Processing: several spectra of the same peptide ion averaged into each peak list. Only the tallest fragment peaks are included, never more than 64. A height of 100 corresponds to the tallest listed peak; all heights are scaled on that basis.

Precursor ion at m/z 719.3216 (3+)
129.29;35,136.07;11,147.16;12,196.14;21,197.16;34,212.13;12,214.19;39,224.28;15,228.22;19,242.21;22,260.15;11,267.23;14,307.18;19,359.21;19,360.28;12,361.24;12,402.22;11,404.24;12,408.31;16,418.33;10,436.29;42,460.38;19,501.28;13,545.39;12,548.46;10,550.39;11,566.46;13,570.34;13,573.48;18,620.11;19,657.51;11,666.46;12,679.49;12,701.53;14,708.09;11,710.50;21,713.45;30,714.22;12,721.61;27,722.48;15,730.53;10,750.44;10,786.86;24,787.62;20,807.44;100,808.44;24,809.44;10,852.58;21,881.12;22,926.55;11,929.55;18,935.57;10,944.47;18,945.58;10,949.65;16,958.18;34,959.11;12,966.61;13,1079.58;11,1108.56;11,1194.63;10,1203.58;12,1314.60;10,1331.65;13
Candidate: QLGPGMIQQMQHPC(cam)NEC(cam)K, probability 99%
Mods: carbamidomethylation on C14 and carbamidomethylation on C17 | Molecular formula: C87H142N28O28S4 | Matched intensity: 54%
Ion assignments:
129.29 → y1-H2O
147.16 → y1
214.19 → a2
224.28 → b2-H2O
242.21 → b2
307.18 → y2
402.22 → y9+++
404.24 → y6++
436.29 → y3
550.39 → y4
566.46 → b6-H2O
657.51 → y10-H2O++
666.46 → y10++ or b12-H2O++
679.49 → b7-H2O
713.45 → p-H2O+++
730.53 → y11++
786.86 → y12++
807.44 → y6
808.44 → y6 isotope
881.12 → y14++
929.55 → y15++
935.57 → b9-H2O
944.47 → y7
945.58 → y7 isotope
958.18 → y16++
1194.63 → b11-H2O
1203.58 → y9
1314.60 → y10-NH3
1331.65 → y10

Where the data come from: Source organism: Zea mays. MS/MS fragmentation: HCD. Fragments were measured at unit resolution, so match them within 0.5 m/z.